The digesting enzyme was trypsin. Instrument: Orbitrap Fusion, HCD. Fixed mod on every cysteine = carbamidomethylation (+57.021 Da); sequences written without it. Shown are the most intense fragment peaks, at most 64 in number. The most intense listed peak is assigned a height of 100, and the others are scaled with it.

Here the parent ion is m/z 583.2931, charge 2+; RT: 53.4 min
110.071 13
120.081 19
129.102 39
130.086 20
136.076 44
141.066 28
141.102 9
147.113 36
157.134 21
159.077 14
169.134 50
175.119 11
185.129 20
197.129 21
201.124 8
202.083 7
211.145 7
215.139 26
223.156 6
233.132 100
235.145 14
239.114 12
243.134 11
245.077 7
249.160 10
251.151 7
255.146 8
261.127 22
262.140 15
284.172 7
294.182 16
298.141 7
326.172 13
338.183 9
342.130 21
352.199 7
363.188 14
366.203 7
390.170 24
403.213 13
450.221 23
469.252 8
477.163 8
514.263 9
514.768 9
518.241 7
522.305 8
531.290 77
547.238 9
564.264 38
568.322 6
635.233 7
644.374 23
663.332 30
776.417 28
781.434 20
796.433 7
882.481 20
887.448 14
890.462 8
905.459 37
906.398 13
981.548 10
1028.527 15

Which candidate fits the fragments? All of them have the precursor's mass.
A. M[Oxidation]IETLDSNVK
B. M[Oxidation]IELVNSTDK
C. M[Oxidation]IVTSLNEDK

B
Matched b and y ions: 6 for A, 10 for B and 4 for C.

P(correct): 0.99
Peak labels:
147.113,y1
262.140,y2
363.188,y3
450.221,y4
564.264,y5
663.332,y6
776.417,y7
905.459,y8
261.127,b2
390.170,b3
129.102,y1-H2O
130.086,y1-NH3
547.238,y5-NH3
887.448,y8-H2O
197.129,b2-CH4SO
326.172,b3-CH4SO
233.132,a2